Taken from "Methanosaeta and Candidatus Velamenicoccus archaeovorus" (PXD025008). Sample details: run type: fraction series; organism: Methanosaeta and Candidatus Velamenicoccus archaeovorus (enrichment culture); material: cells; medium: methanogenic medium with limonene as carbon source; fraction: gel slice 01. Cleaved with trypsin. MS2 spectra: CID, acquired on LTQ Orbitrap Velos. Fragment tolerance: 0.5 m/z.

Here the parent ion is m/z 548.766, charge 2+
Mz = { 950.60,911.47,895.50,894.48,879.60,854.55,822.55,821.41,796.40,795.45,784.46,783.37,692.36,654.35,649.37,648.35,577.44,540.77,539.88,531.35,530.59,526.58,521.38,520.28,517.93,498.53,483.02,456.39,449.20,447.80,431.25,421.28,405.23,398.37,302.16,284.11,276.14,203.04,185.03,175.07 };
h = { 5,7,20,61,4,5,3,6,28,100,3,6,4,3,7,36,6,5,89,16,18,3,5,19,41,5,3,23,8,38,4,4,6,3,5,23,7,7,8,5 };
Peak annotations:
276.14 y2 +TR
405.23 y3 +E
520.28 y4 +D
648.35 y5 +Q
795.45 y6 +F
398.37 y6^2+
894.48 y7 +V
447.80 y7^2+
203.04 b2 +TT
302.16 b3 +V
449.20 b4 +F
577.44 b5 +Q
692.36 b6 +D
821.41 b7 +E
185.03 b2-18
284.11 b3-18
431.25 b4-18
421.28 a4
539.88 parent-18^2+
521.38 y4 13C
649.37 y5 13C
796.40 y6 13C
822.55 b7 13C
895.50 y7 13C
Interpretation: TTVFQDETR
Probability correct: 99%
Molecular formula: C46H73N13O18 | Calculated monoisotopic mass: 1095.5197 Da | Share of listed intensity explained: 77% | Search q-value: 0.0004 | Measured neutral mass: 1095.517 Da